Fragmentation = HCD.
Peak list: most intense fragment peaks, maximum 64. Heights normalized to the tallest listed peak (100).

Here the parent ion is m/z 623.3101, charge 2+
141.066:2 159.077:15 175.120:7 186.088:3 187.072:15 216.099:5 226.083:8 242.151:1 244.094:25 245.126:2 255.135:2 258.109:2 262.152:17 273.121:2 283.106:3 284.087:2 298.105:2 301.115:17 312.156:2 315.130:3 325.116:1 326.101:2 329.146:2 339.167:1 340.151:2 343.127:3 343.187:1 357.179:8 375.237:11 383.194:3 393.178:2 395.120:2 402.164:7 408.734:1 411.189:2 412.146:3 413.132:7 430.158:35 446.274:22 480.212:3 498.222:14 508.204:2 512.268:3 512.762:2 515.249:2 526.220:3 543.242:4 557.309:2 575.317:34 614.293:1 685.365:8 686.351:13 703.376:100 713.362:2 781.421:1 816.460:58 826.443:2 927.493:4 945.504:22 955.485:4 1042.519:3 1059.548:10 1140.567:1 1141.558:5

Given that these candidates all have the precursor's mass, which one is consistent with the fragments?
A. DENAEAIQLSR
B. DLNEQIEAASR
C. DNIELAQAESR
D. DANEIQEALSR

Choice D, DANEIQEALSR.

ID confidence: 0.99
Fragment matches:
175.120  y1 +R
262.152  y2 +S
375.237  y3 +L
446.274  y4 +A
575.317  y5 +E
703.376  y6 +Q
816.460  y7 +I
408.734  y7++
945.504  y8 +E
1059.548  y9 +N
187.072  b2 +DA
301.115  b3 +N
430.158  b4 +E
543.242  b5 +I
245.126  y2-NH3
557.309  y5-H2O
685.365  y6-H2O
686.351  y6-NH3
343.187  y6-H2O++
927.493  y8-H2O
1042.519  y9-NH3
283.106  b3-H2O
284.087  b3-NH3
412.146  b4-H2O
413.132  b4-NH3
526.220  b5-NH3
159.077  a2
273.121  a3
402.164  a4
515.249  a5
186.088  int(AN)
216.099  int(NE-CO)
226.083  int(NE-H2O)
242.151  int(IQ)
244.094  int(NE)
258.109  int(QE)
315.130  int(ANE)
329.146  int(QEA)
339.167  int(NEI-H2O)
357.179  int(NEI)